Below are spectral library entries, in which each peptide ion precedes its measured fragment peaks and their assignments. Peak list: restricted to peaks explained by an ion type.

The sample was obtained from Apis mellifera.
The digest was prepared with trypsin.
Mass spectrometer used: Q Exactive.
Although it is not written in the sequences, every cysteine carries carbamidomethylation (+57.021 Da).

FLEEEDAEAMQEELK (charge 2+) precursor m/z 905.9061
[
[120.0810, 73] "imm F"
[129.1018, 4] "y1-H2O+"
[147.1127, 5] "y1+"
[187.0724, 4] "int(DA)"
[231.0969, 4] "int(EE-CO)"
[233.1647, 100] "a2+"
[241.0811, 22] "int(EE-H2O)"
[243.1331, 12] "int(LE)"
[258.1075, 4] "int(QE)"
[259.0929, 16] "int(EE)"
[260.1979, 12] "y2+"
[261.1595, 50] "b2+"
[371.2274, 5] "y3-H2O+"
[372.1745, 3] "int(LEE)"
[387.1490, 8] "int(QEE)"
[389.2377, 7] "y3+"
[390.1999, 15] "b3+"
[500.2699, 4] "y4-H2O+"
[518.2798, 16] "y4+"
[646.3370, 18] "y5+"
[777.3792, 33] "y6+"
[848.4189, 49] "y7+"
[959.4379, 8] "y8-H2O+"
[977.4460, 33] "y8+"
[1048.4827, 26] "y9+"
[1163.5148, 30] "y10+"
[1292.5511, 27] "y11+"
[1421.5896, 28] "y12+"
[1550.6400, 23] "y13+"
]
Reliability: high

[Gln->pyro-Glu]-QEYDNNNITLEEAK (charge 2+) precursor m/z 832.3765
[
[129.1020, 22] "y1-H2O+"
[130.0864, 16] "y1-NH3+"
[136.0756, 88] "imm Y"
[147.1126, 30] "y1+"
[187.1440, 4] "int(IT-CO)"
[201.1228, 6] "y2-NH3+"
[213.0866, 5] "a2+"
[215.1381, 5] "int(IT)"
[218.1496, 35] "y2+"
[241.0811, 6] "b2+"
[243.1352, 5] "int(LE)"
[279.0975, 14] "int(YD)"
[329.1814, 35] "y3-H2O+"
[347.1919, 18] "y3+"
[458.2268, 15] "y4-H2O+"
[476.2339, 35] "y4+"
[589.3169, 33] "y5+"
[690.3668, 100] "y6+"
[729.2507, 4] "b6-H2O+"
[747.2554, 4] "b6+"
[803.4434, 17] "y7+"
[844.2726, 6] "b7-NH3+"
[917.4964, 12] "y8+"
[1031.5311, 8] "y9+"
]
Reliability: high